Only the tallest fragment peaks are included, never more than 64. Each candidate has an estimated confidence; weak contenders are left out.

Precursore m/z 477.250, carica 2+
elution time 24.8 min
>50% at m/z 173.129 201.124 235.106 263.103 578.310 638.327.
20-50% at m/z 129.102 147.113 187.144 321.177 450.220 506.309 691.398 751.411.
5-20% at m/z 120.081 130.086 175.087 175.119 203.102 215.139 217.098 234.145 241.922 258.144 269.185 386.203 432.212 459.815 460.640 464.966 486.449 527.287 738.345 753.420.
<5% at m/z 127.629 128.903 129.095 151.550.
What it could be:
1. DFLKESSK [99%]
Modifications: none | Formula: C42H68N10O15 | Explained intensity: 47% | Source protein: Pre-rRNA-processing protein TSR1 homolog (TSR1, Q2NL82) | Residues: 381-388 | Order not shown by the fragments: D1-F2
Explained peaks: {"120.081": "immonium F", "129.102": "y(1)-H2O+", "130.086": "y(1)-NH3+", "147.113": "y(1)+", "217.098": "y(4)-NH3++", "234.145": "y(2)+", "235.106": "a(2)+", "258.144": "KE internal", "263.103": "b(2)+", "321.177": "y(3)+", "432.212": "y(4)-H2O+", "450.220": "y(4)+", "578.310": "y(5)+", "691.398": "y(6)+"}

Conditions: Sample source (organism): Homo sapiens. Proteolytic enzyme: trypsin. Method used for fragmentation: HCD.